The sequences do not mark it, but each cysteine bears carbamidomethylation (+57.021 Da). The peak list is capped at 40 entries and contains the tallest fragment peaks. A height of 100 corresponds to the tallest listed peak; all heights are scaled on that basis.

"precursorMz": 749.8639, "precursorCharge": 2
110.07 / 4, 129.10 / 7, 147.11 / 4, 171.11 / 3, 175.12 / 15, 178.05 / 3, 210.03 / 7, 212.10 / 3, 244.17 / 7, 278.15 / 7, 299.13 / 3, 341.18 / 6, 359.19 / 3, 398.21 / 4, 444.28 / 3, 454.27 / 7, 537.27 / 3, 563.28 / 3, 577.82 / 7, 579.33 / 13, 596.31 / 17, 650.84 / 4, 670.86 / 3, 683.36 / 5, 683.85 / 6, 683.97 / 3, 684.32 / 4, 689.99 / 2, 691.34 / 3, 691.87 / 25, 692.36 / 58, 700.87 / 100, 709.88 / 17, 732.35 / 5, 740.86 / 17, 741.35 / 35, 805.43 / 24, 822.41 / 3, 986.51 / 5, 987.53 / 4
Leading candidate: unidentified

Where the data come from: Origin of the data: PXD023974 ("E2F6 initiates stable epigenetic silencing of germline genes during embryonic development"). This one is from Mus musculus. Sample details: strain: E14TG2a embryonic stem cells; material: nuclear extract; genotype: control (no tagged E2F6); treatment: anti-HA immunoprecipitation. Analysis was carried out on Q Exactive Plus.